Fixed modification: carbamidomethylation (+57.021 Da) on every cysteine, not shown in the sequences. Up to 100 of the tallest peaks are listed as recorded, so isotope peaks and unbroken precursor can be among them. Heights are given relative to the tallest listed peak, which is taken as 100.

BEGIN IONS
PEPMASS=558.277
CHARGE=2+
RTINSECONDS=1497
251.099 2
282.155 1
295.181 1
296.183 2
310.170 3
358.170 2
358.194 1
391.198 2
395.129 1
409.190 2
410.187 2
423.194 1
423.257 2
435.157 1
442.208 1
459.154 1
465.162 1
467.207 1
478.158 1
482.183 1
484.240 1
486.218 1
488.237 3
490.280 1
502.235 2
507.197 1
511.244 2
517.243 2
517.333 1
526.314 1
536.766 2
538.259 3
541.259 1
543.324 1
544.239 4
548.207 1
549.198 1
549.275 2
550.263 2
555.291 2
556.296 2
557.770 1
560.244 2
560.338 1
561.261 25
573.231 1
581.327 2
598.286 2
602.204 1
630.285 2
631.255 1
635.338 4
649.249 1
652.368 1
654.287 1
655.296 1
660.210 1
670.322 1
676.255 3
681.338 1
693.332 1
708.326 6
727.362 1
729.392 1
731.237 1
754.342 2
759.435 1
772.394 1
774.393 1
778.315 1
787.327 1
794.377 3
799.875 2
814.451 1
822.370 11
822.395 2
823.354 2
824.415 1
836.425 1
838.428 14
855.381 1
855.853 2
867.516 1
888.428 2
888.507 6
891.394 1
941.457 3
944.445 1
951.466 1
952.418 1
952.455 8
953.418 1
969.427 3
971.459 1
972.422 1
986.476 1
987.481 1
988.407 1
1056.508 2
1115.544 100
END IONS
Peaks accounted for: [(555.291, "y4"), (670.322, "y5 +D"), (561.261, "b5"), (708.326, "b6 +F"), (822.370, "b7 +N"), (969.427, "b8 +F"), (391.198, "y3-NH3"), (538.259, "y4-NH3"), (754.342, "y6-NH3"), (855.381, "y7-NH3"), (544.239, "b5-NH3"), (952.418, "b8-NH3"), (794.377, "a7"), (549.275, "p-H2O++"), (1115.544, "p"), (953.418, "b8-NH3 isotope")]
Top hit: RSTTDFNFK
Reliability: 0.95
Explained intensity: 54%
Cleavages seen: 5 of 8
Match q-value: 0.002
Residues whose order the peaks leave open: R1-T4

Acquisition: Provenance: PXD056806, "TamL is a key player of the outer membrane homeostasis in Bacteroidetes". Sample source (organism): Flavobacterium johnsoniae. Sample details: medium: CYE medium. The protein sample was treated with trypsin for digestion. Recorded on timsTOF Pro.